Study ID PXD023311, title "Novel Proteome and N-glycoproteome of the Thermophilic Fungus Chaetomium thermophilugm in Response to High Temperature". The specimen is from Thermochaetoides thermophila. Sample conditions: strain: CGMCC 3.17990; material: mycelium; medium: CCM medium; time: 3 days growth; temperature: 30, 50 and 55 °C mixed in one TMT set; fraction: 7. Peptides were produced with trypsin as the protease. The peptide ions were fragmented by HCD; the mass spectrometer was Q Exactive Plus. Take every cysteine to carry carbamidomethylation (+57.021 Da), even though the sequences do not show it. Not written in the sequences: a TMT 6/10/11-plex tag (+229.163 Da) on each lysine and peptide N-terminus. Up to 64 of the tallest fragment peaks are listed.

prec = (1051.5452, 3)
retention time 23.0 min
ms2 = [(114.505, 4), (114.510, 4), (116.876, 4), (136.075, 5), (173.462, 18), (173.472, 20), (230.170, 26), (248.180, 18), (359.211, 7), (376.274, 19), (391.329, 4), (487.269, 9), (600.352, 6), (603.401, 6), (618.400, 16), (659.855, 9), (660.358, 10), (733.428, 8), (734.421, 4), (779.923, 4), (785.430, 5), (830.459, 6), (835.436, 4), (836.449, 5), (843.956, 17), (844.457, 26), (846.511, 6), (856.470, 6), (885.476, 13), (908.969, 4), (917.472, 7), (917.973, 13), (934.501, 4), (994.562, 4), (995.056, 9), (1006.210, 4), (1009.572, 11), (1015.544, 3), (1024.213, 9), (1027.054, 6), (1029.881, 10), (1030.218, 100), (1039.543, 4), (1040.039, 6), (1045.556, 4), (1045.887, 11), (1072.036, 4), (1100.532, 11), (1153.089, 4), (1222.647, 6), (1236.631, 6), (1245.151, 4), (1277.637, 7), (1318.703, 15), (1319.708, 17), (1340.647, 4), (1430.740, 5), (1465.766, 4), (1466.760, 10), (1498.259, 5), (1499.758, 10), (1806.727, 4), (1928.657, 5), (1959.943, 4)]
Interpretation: EQLGQAEDKTQM(ox)PPDYIDLEK as its M+1 isotope - fair; alternatively EQLGQAEDKTQ(deam)M(ox)PPDYIDLEK - speculative
Either deamidation, or the instrument picked a heavier isotope.
Organism: Chaetomium thermophilum
Annotation for the first candidate: parent-CH4SO+++ isotope (1030.218), tag ion (230.170), b11++ isotope (844.457), y1 (376.274), b11++ (843.956), y9 isotope (1319.708), y3 (618.400), y9 (1318.703), b12++ isotope (917.973), b8 (1100.532), y6 (1009.572), parent-CH4SO+++ (1029.881), y9++ isotope (660.358), b2 (487.269), y9++ (659.855), y4 (733.428), b1 (359.211), b12++ (917.472), b3 (600.352), b6 (856.470), y5 (846.511), Y immonium (136.075), b5 (785.430), b10++ (779.923), b15++ (1072.036), b11-NH3++ (835.436)